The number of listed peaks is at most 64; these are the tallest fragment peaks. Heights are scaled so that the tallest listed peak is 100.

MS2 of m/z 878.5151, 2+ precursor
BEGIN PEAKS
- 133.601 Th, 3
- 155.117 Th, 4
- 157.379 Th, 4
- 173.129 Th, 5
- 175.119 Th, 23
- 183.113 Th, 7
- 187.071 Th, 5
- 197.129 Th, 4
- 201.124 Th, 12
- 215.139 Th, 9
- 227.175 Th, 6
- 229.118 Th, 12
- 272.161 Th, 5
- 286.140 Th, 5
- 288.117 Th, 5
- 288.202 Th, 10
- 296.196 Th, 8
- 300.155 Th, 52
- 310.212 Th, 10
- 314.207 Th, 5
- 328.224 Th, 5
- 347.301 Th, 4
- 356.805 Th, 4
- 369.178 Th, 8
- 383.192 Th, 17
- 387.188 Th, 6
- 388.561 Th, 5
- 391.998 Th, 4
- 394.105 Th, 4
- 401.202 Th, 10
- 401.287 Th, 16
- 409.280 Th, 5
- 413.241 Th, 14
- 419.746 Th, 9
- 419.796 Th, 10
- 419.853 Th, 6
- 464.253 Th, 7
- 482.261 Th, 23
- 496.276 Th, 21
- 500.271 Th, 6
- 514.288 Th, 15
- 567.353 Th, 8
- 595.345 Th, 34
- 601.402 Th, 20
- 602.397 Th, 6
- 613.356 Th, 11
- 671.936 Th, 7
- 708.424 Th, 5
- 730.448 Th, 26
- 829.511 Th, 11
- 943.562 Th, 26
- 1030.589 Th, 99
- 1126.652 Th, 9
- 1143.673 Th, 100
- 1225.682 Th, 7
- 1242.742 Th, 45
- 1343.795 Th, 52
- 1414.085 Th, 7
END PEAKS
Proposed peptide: ADLLTVLSNVESILIR (confidence 99%)
Calculated monoisotopic mass: 1755.0142 Da; Explained intensity: 79%; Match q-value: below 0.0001; Source protein: Basement membrane-specific heparan sulfate proteoglycan core protein (LOC103509453, A0A3Q0ITJ2); Protein positions: 1151-1166; Taxon: Diaphorina citri
What each peak is:
m/z 175.12: y1+
m/z 288.20: y2+
m/z 401.29: y3+
m/z 601.40: y5+
m/z 730.45: y6+
m/z 829.51: y7+
m/z 943.56: y8+
m/z 1030.59: y9+
m/z 1143.67: y10+
m/z 1242.74: y11+
m/z 1343.80: y12+
m/z 187.07: b2+
m/z 300.16: b3+
m/z 413.24: b4+
m/z 514.29: b5+
m/z 613.36: b6+
m/z 1126.65: y10-NH3+
m/z 496.28: b5-H2O+
m/z 595.35: b6-H2O+
m/z 708.42: b7-H2O+
m/z 272.16: a3+
m/z 173.13: internal-TV-CO
m/z 183.11: internal-TV-H2O
m/z 197.13: internal-LT-H2O
m/z 201.12: internal-TV
m/z 215.14: internal-LT
m/z 227.18: internal-LL
m/z 229.12: internal-DL
m/z 296.20: internal-LTV-H2O
m/z 310.21: internal-LLT-H2O
m/z 314.21: internal-LTV
m/z 328.22: internal-LLT

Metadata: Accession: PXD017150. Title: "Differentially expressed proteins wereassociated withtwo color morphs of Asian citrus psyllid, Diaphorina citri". Material from Diaphorina citri was analysed. Digestion: trypsin. The measurements were made on Q Exactive.